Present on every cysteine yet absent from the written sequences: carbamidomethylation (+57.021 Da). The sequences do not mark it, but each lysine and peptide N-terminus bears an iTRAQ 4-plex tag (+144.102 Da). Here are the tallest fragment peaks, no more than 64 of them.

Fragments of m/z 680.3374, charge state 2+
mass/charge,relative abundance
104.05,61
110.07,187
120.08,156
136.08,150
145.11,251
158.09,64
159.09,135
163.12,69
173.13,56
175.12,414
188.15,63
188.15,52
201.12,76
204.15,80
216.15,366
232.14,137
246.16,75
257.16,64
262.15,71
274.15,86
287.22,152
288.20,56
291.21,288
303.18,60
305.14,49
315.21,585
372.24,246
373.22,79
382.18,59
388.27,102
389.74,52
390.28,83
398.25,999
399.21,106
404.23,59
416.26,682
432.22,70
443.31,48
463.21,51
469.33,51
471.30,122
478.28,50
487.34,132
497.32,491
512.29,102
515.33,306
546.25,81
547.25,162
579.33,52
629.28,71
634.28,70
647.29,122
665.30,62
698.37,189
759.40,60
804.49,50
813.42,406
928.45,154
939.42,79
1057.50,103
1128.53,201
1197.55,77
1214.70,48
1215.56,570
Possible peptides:
#1 SAEDSFTGFVR, probability 99%
Modifications: only the fixed ones | Monoisotopic mass: 1358.6588 Da | Matched intensity: 26% | Bonds covered: 9 of 10 | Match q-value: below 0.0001 | From protein: LLGL scribble cell polarity complex component 2 (Llgl2, Q3TJ91)
Annotation: y1 (175.12); y4 (478.28); y5 (579.33); y7 (813.42); y8 (928.45); y9 (1057.50); y10 (1128.53); b1 (232.14); b2 (303.18); b3 (432.22); b4 (547.25); b5 (634.28); b8 (939.42); y1-NH3 (158.09); y2-NH3 (257.16); a1 (204.15); a3 (404.23); immonium F (120.08); cleaved tag (145.11)

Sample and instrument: The sample was taken from Mus musculus. Sample conditions: material: sperm; itraq mix: Cmtm4 knockout and wild type. The sample was digested using trypsin. MS used: Q Exactive.